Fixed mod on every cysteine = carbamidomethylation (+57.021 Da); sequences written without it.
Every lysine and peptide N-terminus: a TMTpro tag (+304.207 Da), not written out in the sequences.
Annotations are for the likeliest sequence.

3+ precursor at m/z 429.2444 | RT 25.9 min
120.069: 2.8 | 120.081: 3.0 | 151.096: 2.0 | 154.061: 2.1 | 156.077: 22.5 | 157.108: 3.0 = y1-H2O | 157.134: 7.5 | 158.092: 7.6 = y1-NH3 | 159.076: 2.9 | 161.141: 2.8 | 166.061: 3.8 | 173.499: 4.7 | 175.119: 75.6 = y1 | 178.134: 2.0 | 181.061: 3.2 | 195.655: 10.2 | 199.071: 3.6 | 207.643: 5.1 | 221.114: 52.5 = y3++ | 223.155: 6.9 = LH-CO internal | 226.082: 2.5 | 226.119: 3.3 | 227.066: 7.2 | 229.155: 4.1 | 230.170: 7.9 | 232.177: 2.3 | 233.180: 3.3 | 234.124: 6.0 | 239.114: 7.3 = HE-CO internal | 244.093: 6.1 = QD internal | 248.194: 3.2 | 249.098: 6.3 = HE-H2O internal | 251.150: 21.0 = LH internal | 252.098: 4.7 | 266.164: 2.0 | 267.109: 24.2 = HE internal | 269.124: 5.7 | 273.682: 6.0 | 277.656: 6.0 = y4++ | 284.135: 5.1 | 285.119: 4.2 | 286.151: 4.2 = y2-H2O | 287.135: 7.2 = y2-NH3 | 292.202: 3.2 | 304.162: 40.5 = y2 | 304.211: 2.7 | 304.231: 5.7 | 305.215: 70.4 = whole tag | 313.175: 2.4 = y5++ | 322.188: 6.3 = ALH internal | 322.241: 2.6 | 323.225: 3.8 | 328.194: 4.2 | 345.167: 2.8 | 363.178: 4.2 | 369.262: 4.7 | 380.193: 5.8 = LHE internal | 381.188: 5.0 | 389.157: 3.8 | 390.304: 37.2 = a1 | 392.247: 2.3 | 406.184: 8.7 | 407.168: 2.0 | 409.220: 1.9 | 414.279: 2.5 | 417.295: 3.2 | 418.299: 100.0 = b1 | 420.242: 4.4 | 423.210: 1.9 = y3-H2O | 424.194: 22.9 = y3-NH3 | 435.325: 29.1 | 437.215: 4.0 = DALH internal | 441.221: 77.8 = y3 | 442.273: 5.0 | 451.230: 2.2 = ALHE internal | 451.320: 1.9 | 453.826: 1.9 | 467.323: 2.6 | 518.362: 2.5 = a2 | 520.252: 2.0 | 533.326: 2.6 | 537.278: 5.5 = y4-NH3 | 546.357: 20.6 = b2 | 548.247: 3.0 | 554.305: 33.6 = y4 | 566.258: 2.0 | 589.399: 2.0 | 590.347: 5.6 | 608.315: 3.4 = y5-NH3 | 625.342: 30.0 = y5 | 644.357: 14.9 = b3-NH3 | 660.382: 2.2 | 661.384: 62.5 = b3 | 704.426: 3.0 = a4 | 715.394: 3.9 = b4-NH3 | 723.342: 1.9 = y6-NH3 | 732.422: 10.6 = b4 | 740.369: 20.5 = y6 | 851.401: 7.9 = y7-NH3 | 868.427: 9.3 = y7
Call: LQDALHER
Certainty: very high, 99%
Could also be: none close
Chemical formula: C49[13C]7H93N15[15N]2O17
Precursor error: +0.2 ppm
Cleavages seen: 7 of 7
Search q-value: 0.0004
Species: Rattus norvegicus
Observed mass: 1284.711 Da

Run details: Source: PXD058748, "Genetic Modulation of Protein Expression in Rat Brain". The biological source of the sample is Rattus norvegicus. Recorded for this sample: material: whole brain. Digestion protease: trypsin. For these measurements the instrument was Orbitrap Fusion and fragmentation was done by HCD.